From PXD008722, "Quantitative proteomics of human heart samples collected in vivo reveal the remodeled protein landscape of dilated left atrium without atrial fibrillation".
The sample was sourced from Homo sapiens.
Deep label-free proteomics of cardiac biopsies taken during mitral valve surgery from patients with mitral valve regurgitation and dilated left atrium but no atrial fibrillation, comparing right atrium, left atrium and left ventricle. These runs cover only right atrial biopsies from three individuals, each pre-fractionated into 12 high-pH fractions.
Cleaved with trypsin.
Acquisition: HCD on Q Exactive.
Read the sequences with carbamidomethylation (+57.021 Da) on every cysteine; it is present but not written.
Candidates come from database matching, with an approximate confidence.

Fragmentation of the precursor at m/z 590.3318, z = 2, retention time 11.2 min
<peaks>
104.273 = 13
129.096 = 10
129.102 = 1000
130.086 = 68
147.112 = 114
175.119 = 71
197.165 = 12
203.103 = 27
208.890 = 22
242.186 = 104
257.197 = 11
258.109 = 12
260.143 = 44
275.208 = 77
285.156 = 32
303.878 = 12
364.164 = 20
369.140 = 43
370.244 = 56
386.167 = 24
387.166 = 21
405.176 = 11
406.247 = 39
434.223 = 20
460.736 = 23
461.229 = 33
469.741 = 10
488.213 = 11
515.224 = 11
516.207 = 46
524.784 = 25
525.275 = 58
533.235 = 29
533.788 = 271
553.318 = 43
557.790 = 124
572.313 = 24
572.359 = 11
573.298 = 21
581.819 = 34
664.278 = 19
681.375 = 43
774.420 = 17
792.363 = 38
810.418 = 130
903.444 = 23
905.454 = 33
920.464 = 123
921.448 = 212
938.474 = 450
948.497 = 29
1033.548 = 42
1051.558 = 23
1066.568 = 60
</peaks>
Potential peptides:
1. IKQEQFMKK	confident
Mods: none | Formula: C53H90N14O14S | Mass error: +0.7 ppm | Explained intensity: 83% | Species: Homo sapiens | Precursor neutral mass: 1178.649 Da | Order not shown by the fragments: none
Ions assigned:
<peaks>
104.273 = 13 unassigned
129.096 = 10 unassigned
129.102 = 1000 y1-H2O+
130.086 = 68 y1-NH3+
147.112 = 114 y1+
175.119 = 71 unassigned
197.165 = 12 unassigned
203.103 = 27 unassigned
208.890 = 22 unassigned
242.186 = 104 b2+
257.197 = 11 y2-H2O+
258.109 = 12 int. QE
260.143 = 44 int. MK
275.208 = 77 y2+
285.156 = 32 unassigned
303.878 = 12 unassigned
364.164 = 20 unassigned
369.140 = 43 unassigned
370.244 = 56 b3+
386.167 = 24 int. QEQ
387.166 = 21 int. EQF-H2O
405.176 = 11 int. EQF
406.247 = 39 y3+
434.223 = 20 unassigned
460.736 = 23 y7-H2O++
461.229 = 33 y7-NH3++
469.741 = 10 y7++
488.213 = 11 unassigned
515.224 = 11 unassigned
516.207 = 46 unassigned
524.784 = 25 y8-H2O++
525.275 = 58 y8-NH3++
533.235 = 29 int. QEQF
533.788 = 271 y8++
553.318 = 43 y4+
557.790 = 124 unassigned
572.313 = 24 unassigned
572.359 = 11 unassigned
573.298 = 21 unassigned
581.819 = 34 precursor-NH3++
664.278 = 19 unassigned
681.375 = 43 y5+
774.420 = 17 b6+
792.363 = 38 unassigned
810.418 = 130 y6+
903.444 = 23 unassigned
905.454 = 33 b7+
920.464 = 123 y7-H2O+
921.448 = 212 y7-NH3+
938.474 = 450 y7+
948.497 = 29 unassigned
1033.548 = 42 b8+
1051.558 = 23 unassigned
1066.568 = 60 y8+
</peaks>